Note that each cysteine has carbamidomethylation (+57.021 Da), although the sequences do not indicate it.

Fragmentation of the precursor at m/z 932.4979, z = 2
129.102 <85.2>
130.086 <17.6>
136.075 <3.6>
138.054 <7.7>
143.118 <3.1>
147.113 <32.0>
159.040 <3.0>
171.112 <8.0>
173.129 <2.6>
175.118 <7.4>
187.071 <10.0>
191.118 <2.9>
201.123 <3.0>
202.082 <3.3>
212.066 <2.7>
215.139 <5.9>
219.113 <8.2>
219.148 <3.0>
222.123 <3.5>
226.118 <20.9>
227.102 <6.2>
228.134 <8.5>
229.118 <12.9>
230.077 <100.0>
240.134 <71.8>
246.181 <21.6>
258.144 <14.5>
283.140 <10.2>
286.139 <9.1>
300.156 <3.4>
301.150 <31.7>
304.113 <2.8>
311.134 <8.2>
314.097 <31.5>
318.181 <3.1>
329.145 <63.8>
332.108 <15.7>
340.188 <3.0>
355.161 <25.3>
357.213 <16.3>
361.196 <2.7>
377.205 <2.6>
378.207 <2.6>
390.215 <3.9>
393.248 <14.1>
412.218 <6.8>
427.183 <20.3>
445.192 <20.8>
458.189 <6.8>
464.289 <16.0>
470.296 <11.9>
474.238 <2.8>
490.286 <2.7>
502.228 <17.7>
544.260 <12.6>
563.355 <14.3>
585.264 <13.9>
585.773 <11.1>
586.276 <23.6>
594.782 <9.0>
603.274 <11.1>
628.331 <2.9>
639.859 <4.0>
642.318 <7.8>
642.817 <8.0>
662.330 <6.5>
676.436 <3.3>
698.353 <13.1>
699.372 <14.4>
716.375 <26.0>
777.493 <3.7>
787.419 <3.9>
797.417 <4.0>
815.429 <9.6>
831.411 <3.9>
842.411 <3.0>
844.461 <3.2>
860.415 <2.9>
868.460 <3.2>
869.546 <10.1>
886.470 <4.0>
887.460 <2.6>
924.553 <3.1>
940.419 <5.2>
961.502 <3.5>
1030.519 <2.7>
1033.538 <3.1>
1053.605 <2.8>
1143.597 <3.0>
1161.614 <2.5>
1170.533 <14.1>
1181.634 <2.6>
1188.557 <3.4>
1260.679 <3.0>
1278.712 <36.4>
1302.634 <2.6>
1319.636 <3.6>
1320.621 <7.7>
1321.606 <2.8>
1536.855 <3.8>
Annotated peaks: 230.077 (b2), 129.102 (y1-H2O), 240.134 (EK-H2O internal), 329.145 (b3), 1278.712 (y11), 147.113 (y1), 301.150 (a3), 355.161 (PQE internal), 586.276 (b5), 246.181 (y2), 226.118 (PQ internal), 502.228 (PQEF internal), 130.086 (y1-NH3), 357.213 (VEK internal), 464.289 (y4), 258.144 (EK internal), 563.355 (y5), 1170.533 (b10-H2O), 393.248 (y3), 229.118 (VE internal), 544.260 (b9 2+), 603.274 (PQEFT internal), 585.773 (b10-H2O 2+), 594.782 (b10 2+), 219.113 (AF internal), 311.134 (b3-H2O), 642.817 (b11-NH3 2+), 171.112 (AV internal), 642.318 (b11-H2O 2+), 458.189 (b4), 215.139 (TI internal), 940.419 (b8), 639.859 (y11 2+), 777.493 (y7), 300.156 (AVE internal), 1188.557 (b10), 676.436 (y6), 202.082 (a2), 844.461 (y15-H2O 2+), 924.553 (y8), 318.181 (VAF internal), 143.118 (AV-CO internal), 201.123 (VE-CO internal), 1260.679 (y11-H2O), 159.040 (b1), 191.118 (AF-CO internal), 1053.605 (y9), 212.066 (b2-H2O), 1181.634 (y10)
Best match: [Carbamyl]-DAVEKPQEFTIVAFVK
Match probability: 99%
Calculated monoisotopic mass: 1862.9778 Da
Error: +1.8 ppm
Intensity explained: 69%
Backbone bonds with an ion: 15 of 15
Precursor neutral mass: 1862.981 Da
Residues the ladder does not order: none

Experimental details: The sample was taken from Homo sapiens. Conditions of this sample: material: lung tissue; clinical group: adjacent non-tumor lung; method: label-free LC-MS/MS, Q Exactive, basic reversed-phase fractionation; fraction: bRPLC fraction 12. Digested with trypsin. Fragmentation = HCD.